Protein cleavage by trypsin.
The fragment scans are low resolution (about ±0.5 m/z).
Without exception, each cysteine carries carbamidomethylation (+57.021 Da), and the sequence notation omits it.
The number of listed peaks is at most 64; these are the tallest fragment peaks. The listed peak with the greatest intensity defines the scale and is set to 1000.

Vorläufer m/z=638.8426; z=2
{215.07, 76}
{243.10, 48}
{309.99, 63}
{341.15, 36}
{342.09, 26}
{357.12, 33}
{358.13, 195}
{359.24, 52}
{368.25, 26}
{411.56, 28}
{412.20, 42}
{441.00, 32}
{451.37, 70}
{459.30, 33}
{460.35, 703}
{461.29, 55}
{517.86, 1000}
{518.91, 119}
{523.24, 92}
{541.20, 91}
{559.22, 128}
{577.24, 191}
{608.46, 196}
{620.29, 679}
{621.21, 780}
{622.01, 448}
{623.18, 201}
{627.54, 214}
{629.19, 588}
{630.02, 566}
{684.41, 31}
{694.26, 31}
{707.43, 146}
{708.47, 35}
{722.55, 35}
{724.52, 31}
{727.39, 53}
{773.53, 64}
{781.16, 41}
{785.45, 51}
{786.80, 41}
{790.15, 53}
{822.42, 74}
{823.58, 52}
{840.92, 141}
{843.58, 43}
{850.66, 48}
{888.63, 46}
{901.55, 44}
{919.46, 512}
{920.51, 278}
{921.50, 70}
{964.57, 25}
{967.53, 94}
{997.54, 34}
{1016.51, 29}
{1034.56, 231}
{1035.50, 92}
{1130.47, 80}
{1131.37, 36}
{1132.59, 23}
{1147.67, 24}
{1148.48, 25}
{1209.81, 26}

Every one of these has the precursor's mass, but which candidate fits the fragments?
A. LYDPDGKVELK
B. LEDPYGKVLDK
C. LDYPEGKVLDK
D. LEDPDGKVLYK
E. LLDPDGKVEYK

The answer is D, LEDPDGKVLYK. A count of matched b and y ions gives 2 for A, 10 for B, 2 for C, 13 for D and 4 for E.

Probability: 99%
Peak assignments: y6 707.43, y7 822.42, y8 919.46, y8++ 460.35, y9 1034.56, y9++ 517.86, b2 243.10, b3 358.13, b9 967.53, b10 1130.47, y8-H2O 901.55, y9-H2O 1016.51, b3-NH3 341.15, a2 215.07, a7 727.39, b3 M+1 359.24, y6 M+1 708.47, y8 M+1 920.51, y9 M+1 1035.50, b10 M+1 1131.37